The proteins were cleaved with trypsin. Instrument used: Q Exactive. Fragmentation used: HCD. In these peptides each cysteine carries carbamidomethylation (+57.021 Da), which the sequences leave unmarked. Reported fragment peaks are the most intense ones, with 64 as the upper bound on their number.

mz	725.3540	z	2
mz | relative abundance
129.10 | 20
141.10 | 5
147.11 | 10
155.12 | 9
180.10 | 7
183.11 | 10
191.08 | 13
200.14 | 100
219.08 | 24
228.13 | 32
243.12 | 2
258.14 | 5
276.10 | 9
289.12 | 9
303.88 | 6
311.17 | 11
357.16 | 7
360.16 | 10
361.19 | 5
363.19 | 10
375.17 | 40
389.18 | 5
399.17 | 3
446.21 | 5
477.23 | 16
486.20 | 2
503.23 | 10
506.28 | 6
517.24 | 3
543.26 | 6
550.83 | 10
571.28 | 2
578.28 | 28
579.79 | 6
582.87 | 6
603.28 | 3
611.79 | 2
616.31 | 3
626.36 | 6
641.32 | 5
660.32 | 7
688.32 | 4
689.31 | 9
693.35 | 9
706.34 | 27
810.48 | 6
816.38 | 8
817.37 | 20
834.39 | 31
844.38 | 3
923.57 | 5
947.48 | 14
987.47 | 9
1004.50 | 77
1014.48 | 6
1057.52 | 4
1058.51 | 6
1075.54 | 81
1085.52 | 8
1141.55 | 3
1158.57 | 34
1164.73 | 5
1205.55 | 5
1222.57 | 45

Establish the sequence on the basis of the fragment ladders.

Precursor (2+) at m/z 725.3540: neutral mass 1448.693 Da.

y ladder as read from the C-terminus, with water plus a proton (19.018) as the base:
y1 147.11: +128.09 = K
y3 363.19: +216.08 = perhaps D + T, or E + S (order unknown)
y4 477.23: +114.04 = N
y5 578.28: +101.05 = T
y6 706.34: +128.06 = Q
y7 834.39: +128.05 = Q
y8 947.48: +113.09 = L/I
y9 1004.50: +57.02 = G
y10 1075.54: +71.04 = A
y11 1222.57: +147.03 = M(+15.99)
Delta (MH+ - last y): 227.13 = perhaps A + R, or L/I + N, or Q + V (order unknown)

b-ion ladder, read starting at the N-terminus, from a single proton (1.007):
b2 228.13: +227.12 = perhaps A + R, or L/I + N, or Q + V (order unknown)
b3 375.17: +147.04 = M(+15.99)
b4 446.21: +71.04 = A
b5 503.23: +57.02 = G
b6 616.31: +113.08 = L/I

Together the steps give [227.12]M[+15.9949]AGLQQTN[216.08]K, with each open stretch written as its mass. L = Leu or Ile.

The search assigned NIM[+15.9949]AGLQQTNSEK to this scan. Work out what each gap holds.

The gap of 227.12 is NI, calculated 227.127.
The gap of 216.08 is SE, calculated 216.075.
The peptide's calculated mass is 1448.693 Da.

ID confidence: high
Identified fragments: y1-H2O at 129.10, y1 at 147.11, internal M[+15.9949]A-CO at 191.08, a2 at 200.14, internal M[+15.9949]A at 219.08, b2 at 228.13, y2-H2O at 258.14, internal M[+15.9949]AG at 276.10, b3-CH4SO at 311.17, b3-H2O at 357.16, y3 at 363.19, b3 at 375.17, internal IM[+15.9949]AG at 389.18, b4 at 446.21, y4 at 477.23, b5-NH3 at 486.20, b5 at 503.23, y5 at 578.28, y11-CH4SO^2 at 579.79, y11-NH3^2 at 603.28, y11^2 at 611.79, b6 at 616.31, y6-H2O at 688.32, y6-NH3 at 689.31, prec-CH4SO^2 at 693.35, y6 at 706.34, y7-H2O at 816.38, y7-NH3 at 817.37, y7 at 834.39, y8 at 947.48, y9-NH3 at 987.47, y9 at 1004.50, y10-H2O at 1057.52, y10-NH3 at 1058.51, y10 at 1075.54, y11-CH4SO at 1158.57, y11-NH3 at 1205.55, y11 at 1222.57